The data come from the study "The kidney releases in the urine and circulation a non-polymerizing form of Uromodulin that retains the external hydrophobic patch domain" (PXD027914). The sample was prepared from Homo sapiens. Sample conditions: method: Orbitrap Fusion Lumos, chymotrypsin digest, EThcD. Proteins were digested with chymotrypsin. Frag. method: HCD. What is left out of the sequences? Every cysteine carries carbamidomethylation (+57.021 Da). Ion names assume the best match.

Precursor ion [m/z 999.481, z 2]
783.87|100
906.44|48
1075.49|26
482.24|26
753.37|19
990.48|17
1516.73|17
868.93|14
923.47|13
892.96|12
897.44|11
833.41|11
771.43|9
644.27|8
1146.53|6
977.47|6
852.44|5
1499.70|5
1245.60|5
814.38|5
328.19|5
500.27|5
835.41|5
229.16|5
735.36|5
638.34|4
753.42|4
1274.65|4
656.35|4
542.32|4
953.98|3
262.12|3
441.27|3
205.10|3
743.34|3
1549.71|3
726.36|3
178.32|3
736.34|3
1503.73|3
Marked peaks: 205.10 y1 +W, 262.12 y2 +G, 1075.49 y10, 1146.53 y11 +A, 1245.60 y12 +V, 1516.73 y14 +RD, 482.24 b4, 638.34 b5 +R, 753.37 b6 +D, 852.44 b7 +V, 923.47 b8 +A, 726.36 b13^2, 783.87 b14^2 +D, 833.41 b15^2 +V, 868.93 b16^2 +A, 897.44 b17^2 +G, 1499.70 y14-NH3, 735.36 b6-H2O, 736.34 b6-NH3, 835.41 b7-NH3, 906.44 b8-NH3, 1274.65 b12-NH3, 1549.71 b14-NH3, 990.48 parent-H2O^2, 644.27 internal-PGTLCD
Candidate: [-17.0265]-QRVDRDVAPGTLCDVAGW, probability 99%
Explained intensity: 84%
Order not fixed by the main ion series: Q1-D4, P9-C13